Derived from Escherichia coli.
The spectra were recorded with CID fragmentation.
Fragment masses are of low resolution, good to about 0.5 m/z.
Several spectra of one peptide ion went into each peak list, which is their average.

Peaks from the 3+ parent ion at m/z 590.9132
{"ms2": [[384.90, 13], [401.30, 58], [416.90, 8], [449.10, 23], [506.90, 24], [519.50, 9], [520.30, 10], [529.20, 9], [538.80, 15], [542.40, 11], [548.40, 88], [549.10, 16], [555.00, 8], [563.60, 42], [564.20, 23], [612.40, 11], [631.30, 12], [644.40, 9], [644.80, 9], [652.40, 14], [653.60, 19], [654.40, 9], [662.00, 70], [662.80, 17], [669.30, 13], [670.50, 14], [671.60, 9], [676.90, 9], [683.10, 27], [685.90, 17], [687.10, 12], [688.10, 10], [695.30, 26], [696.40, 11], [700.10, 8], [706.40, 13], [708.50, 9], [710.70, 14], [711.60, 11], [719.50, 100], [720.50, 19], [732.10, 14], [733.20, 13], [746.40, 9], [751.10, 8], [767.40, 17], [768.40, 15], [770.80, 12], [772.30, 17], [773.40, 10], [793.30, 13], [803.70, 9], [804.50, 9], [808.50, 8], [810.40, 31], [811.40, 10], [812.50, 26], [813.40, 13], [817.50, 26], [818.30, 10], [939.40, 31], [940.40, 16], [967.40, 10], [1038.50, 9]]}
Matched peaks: y3 +PER = 401.30, y4 +M[Oxidation] = 548.40, y5 +F = 695.30, y6 +D = 810.40, y7 +E = 939.40, y8 +V = 1038.50, y10 2+ +FH = 662.00, y11 2+ +D = 719.50, y12 2+ +W = 812.50, b3 +M[Oxidation]WD = 449.10, b6 2+ +FHV = 416.90, b8 2+ +ED = 538.80, b9 2+ +F = 612.40, b10 2+ +M[Oxidation] = 685.90, y5 iso1 = 696.40, y6 iso1 = 811.40, y7 iso1 = 940.40
First choice: M[Oxidation]WDFHVEDFM[Oxidation]PER, high, 99%
PTMs: oxidation on M1 and oxidation on M10
Elemental formula: C79H107N19O24S2
Matched intensity: 46%
Cleavages seen: 9 of 12
Order taken from the database: F4-H5, P11-R13